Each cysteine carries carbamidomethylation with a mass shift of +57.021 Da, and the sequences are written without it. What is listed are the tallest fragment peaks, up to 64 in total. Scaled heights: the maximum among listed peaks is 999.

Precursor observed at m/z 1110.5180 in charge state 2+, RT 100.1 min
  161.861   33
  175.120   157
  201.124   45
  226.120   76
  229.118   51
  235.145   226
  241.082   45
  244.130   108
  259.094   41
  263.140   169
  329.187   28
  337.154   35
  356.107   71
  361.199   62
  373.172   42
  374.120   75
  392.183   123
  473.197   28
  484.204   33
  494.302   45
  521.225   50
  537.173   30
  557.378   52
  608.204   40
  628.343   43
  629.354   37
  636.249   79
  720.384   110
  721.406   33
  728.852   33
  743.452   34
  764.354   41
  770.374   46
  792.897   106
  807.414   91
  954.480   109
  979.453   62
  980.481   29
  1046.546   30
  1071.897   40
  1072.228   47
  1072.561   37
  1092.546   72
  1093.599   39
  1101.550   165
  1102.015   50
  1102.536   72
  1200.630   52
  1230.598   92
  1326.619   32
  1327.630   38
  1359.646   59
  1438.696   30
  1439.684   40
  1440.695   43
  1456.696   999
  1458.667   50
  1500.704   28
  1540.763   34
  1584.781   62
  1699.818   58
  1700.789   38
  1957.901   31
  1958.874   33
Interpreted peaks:
* 175.120 = y1 +R
* 361.199 = y2 +W
* 720.384 = y5 +PYV
* 807.414 = y6 +S
* 954.480 = y7 +F
* 1101.550 = y8 +F
* 1230.598 = y9 +E
* 1359.646 = y10 +E
* 1456.696 = y11 +P
* 728.852 = y11^2
* 1584.781 = y12 +K
* 792.897 = y12^2
* 1699.818 = y13 +D
* 1957.901 = y15 +EE
* 979.453 = y15^2
* 263.140 = b2 +YV
* 392.183 = b3 +E
* 521.225 = b4 +E
* 636.249 = b5 +D
* 764.354 = b6 +K
* 1438.696 = y11-18
* 1439.684 = y11-17
* 235.145 = a2
* 1102.015 = precursor-17^2
* 201.124 = internal VE-28
* 229.118 = internal VE
* 241.082 = internal EE-18
* 244.130 = internal DK
* 259.094 = internal EE
* 356.107 = internal EED-18
* 373.172 = internal EDK
* 374.120 = internal EED
* 1440.695 = y11-17 iso1
Top candidate: YVEEDKPEEFFSPYVWR (confidence 99%)
Calculated mass: 2219.0211 Da
Mass error: +0.1 ppm
Cleavages seen: 13 of 16
Observed mass: 2219.021 Da
Order not fixed by the main ion series: Y1-V2, P13-V15

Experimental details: Sample species: Bombyx mori. Sample details: material: whole animal; time: pupa, day 3 post-pupation; stage: pupa. Proteins were proteolysed with trypsin. For these measurements the instrument was Orbitrap Exploris 480 and fragmentation was done by HCD.